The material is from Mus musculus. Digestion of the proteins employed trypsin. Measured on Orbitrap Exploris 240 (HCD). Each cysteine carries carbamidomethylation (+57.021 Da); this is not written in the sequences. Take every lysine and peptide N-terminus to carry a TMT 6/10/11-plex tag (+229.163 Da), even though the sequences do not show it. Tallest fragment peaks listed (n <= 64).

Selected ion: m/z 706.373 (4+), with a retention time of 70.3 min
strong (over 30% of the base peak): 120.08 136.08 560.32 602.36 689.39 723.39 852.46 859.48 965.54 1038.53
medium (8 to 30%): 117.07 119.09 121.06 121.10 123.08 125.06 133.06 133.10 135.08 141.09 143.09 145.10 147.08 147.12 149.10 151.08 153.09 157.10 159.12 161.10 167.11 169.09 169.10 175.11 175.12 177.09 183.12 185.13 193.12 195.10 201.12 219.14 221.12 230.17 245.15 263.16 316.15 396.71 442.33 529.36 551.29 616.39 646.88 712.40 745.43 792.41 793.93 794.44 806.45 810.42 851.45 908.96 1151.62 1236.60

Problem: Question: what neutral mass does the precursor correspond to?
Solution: Neutral mass: 2821.463 Da; formula: (m/z − 1.00728) × 4.

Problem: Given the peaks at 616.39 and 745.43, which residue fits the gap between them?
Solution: A gap of 129.04 fits glutamate (E), residue mass 129.04.

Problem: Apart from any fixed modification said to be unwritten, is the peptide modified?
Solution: Negative.

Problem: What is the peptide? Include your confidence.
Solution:
1. LVSSENFDDYMKEVGVGFATR | very high

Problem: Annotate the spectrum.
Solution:
y(1)	175.12
y(5)	551.29
y(8)	806.45
y(10)(2+)	646.88
y(11)(2+)	712.40
y(12)(2+)	793.93
y(13)(2+)	851.45
y(14)(2+)	908.96
b(2)	442.33
b(3)	529.36
b(4)	616.39
b(5)	745.43
b(6)	859.48
b(9)	1236.60
imm(F)	120.08
imm(Y)	136.08
cleaved tag	230.17
y(12)(2+) 13C	794.44
Further peaks fit a co-eluting peptide: AASTYSLDILYSGSGILR, 3+, precursor 706.06. Ions: b(4) 560.32, y(6) 602.36, y(7) 689.39, b(5) 723.39, b(6) 810.42, y(8) 852.46, y(9) 965.54, b(8) 1038.53, b(9) 1151.62